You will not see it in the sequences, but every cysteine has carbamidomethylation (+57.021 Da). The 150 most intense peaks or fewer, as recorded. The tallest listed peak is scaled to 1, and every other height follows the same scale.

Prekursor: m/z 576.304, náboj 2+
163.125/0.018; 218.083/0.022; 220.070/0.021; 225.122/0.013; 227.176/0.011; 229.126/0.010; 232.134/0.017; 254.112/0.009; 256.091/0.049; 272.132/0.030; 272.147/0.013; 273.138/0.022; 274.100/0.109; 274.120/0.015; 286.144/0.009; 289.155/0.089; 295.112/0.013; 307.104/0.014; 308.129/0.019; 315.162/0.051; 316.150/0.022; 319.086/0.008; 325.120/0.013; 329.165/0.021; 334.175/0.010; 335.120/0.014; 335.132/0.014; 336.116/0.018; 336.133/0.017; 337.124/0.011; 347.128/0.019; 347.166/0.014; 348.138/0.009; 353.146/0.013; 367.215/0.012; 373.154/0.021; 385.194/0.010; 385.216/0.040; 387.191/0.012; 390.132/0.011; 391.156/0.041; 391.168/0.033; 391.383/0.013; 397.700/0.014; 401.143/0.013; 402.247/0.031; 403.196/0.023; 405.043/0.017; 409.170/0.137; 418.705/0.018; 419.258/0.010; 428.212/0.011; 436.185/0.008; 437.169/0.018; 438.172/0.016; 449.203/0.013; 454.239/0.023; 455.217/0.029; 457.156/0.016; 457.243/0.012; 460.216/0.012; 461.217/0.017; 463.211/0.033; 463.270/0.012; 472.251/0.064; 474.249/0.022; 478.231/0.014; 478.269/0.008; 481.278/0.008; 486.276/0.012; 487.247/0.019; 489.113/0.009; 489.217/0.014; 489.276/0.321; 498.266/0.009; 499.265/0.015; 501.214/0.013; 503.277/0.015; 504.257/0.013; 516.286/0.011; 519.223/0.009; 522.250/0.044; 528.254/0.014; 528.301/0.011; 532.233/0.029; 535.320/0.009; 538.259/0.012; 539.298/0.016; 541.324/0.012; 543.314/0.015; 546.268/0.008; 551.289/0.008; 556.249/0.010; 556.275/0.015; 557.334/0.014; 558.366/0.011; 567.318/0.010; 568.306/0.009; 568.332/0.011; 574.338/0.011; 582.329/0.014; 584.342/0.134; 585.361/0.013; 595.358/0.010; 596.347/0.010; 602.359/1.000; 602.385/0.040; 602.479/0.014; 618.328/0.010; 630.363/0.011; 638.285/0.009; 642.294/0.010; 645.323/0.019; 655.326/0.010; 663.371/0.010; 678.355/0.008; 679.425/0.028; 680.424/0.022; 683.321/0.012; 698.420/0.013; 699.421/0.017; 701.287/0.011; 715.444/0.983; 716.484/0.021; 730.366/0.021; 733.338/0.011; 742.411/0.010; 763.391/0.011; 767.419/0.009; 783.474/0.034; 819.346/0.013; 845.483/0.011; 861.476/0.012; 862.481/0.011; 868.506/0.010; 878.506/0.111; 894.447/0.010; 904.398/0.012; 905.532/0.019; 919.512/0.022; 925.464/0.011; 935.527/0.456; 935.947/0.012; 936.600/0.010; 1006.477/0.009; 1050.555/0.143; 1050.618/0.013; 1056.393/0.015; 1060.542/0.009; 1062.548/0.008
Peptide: TDGYILSLNR, very high, 99%
Modified residues: none | Calculated mass: 1150.5982 Da | Backbone bonds with an ion: 7 of 9 | Neutral mass: 1150.593 Da | Order not fixed by the main ion series: L8-R10
Explained peaks: 227.176 int IL; 256.091 b3-H2O; 272.132 y2-NH3; 274.100 b3; 334.175 int GYI; 336.116 int DGY; 385.216 y3-NH3; 402.247 y3; 409.170 a4; 437.169 b4; 449.203 int DGYI; 472.251 y4-NH3; 489.276 y4; 532.233 b5-H2O; 602.359 y5; 645.323 b6-H2O; 698.420 y6-NH3; 715.444 y6; 861.476 y7-NH3; 862.481 y7-NH3 M+1; 878.506 y7; 935.527 y8; 1050.555 y9

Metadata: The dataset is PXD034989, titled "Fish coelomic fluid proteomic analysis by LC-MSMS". Proteolytic enzyme: trypsin. The mass spectrometer was timsTOF Pro.